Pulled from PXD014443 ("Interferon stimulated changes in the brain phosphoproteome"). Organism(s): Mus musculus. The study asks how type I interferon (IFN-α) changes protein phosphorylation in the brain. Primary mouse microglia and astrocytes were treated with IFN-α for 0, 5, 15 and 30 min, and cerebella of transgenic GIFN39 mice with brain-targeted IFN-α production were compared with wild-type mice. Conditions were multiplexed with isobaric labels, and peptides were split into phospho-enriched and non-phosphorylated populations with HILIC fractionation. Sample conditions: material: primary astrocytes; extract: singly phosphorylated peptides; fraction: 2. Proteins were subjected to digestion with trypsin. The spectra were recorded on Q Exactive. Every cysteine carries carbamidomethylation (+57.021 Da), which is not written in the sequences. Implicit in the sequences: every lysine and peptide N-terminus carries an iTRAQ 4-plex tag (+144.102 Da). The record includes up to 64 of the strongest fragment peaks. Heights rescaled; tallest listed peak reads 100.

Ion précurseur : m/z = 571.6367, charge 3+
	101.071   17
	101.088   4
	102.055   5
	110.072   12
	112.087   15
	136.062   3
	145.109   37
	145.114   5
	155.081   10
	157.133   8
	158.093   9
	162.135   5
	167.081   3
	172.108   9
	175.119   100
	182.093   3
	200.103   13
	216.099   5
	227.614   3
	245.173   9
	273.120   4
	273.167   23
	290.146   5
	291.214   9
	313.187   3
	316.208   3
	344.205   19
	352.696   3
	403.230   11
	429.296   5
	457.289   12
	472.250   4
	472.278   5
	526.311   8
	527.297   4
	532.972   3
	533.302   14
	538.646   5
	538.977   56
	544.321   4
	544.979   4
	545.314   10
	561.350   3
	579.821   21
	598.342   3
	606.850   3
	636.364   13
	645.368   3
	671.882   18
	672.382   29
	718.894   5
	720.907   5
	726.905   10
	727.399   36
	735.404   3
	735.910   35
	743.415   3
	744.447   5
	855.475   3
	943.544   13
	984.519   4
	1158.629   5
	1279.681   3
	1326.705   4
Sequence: QALSQAQKS(+79.97)IDR
Estimated probability: 99%
Modified residues: phosphorylation on S9 | Calculated monoisotopic mass: 1711.8862 Da | Precursor error: +1.2 ppm | Intensity explained: 69% | Bonds covered: 9 of 11 | From protein: TATA element modulatory factor (Tmf1, B9EKI3) | Position in protein: 15-26 | Organism: Mus musculus | Observed mass: 1711.888 Da
Ion assignments:
175.119 y1
290.146 y2
403.230 y3
273.167 b1
344.205 b2
457.289 b3
544.321 b4
672.382 b5
743.415 b6
158.093 y1-NH3
273.120 y2-NH3
472.250 y4-H3PO4
744.447 y5-H3PO4
943.544 y7-H3PO4
472.278 y7-H3PO4++
1158.629 y9-H3PO4
579.821 y9-H3PO4++
636.364 y10-H3PO4++
671.882 y11-H3PO4++
526.311 b4-H2O
527.297 b4-NH3
606.850 b9-H3PO4++
720.907 b11-H3PO4++
245.173 a1
316.208 a2
429.296 a3
538.977 precursor-H3PO4+++
172.108 int(QA-CO)
200.103 int(QA)
216.099 int(SQ)
101.071 imm(Q)
112.087 imm(R-NH3)
145.109 whole tag